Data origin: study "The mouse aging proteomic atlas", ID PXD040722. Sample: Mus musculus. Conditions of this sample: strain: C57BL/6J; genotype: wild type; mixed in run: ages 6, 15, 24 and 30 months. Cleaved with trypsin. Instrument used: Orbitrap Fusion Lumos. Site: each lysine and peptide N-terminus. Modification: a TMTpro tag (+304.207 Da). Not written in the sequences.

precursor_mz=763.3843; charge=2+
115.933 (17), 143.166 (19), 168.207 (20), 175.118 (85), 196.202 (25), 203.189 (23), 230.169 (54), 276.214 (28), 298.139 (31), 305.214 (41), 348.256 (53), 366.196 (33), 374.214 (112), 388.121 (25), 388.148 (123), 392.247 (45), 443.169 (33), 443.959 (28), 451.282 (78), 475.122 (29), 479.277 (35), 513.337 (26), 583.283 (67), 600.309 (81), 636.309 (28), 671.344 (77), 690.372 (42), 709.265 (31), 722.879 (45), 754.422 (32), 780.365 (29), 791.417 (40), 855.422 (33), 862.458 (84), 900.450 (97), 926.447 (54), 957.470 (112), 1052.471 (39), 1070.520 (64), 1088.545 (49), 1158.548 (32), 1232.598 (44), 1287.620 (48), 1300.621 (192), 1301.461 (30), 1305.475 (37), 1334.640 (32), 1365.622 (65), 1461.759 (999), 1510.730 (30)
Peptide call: SSM[Oxidation]GATAPEAQR, probability 0.99
Mods: oxidation on M3; Bond coverage: 7 of 11; From protein: Protrudin (Zfyve27, Q3TXX3); Measured neutral mass: 1524.754 Da; Order not shown by the fragments: G4-T6, P8-E9, A10-Q11
Marked peaks: 175.118 -> y_1 +R, 374.214 -> y_3 +AQ, 600.309 -> y_5 +PE, 671.344 -> y_6 +A, 900.450 -> y_9 +GAT, 392.247 -> b_1 +S, 479.277 -> b_2 +S, 855.422 -> b_6, 926.447 -> b_7 +A, 583.283 -> y_5-NH3, 1070.520 -> y_11-CH4SO, 690.372 -> b_5-CH4SO, 791.417 -> b_6-CH4SO, 862.458 -> b_7-CH4SO, 1088.545 -> b_9-CH4SO, 451.282 -> a_2, 298.139 -> int. APE, 305.214 -> intact tag